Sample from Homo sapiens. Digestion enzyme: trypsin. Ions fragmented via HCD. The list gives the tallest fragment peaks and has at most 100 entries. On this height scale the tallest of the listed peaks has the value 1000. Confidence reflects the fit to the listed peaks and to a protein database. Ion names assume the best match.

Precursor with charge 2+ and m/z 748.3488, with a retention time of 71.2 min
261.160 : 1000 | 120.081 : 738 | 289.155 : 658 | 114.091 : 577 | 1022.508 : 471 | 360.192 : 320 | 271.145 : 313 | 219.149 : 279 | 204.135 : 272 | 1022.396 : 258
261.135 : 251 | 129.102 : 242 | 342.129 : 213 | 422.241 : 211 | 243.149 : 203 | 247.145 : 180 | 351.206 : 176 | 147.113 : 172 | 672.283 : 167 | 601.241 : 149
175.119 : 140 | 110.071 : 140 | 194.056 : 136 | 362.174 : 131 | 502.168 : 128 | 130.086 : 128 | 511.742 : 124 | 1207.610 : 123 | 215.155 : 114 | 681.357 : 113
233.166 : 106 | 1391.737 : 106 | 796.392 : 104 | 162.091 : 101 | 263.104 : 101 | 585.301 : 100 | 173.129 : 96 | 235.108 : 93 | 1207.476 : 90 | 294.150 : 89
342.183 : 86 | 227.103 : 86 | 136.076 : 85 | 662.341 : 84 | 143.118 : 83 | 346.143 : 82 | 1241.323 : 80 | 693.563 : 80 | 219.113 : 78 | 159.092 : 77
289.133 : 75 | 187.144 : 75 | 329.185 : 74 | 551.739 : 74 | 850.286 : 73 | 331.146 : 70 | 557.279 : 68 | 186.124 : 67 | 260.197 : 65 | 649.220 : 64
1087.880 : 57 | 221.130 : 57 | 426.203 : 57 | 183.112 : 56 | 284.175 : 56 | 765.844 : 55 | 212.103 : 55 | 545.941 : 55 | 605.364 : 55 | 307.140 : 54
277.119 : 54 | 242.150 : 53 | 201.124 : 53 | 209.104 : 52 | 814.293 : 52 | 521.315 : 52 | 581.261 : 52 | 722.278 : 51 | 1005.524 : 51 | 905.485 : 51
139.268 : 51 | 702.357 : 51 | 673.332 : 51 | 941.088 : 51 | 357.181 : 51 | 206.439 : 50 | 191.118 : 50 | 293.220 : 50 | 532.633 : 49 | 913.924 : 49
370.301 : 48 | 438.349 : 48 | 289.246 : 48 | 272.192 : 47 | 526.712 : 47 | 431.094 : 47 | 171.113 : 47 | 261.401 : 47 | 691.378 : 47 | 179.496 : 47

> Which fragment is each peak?
147.113 y1, 204.135 y2, 351.206 y3, 422.241 y4, 289.155 b2, 360.192 b3, 129.102 y1-H2O, 130.086 y1-NH3, 186.124 y2-H2O, 271.145 b2-H2O, 342.183 b3-H2O, 114.091 a1, 261.160 a2, 331.146 int C[Carbamidomethyl]VA, 342.129 int PED, 120.081 imm. F

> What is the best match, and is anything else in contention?
[Acetyl]-VFANPEDC[Carbamidomethyl]VAFGK
Match confidence: 99%
Not ruled out: none in contention

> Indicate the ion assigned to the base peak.
The identity of the m/z 261.160 peak is a2: the first 2 residues (VF), charge 1+, minus CO.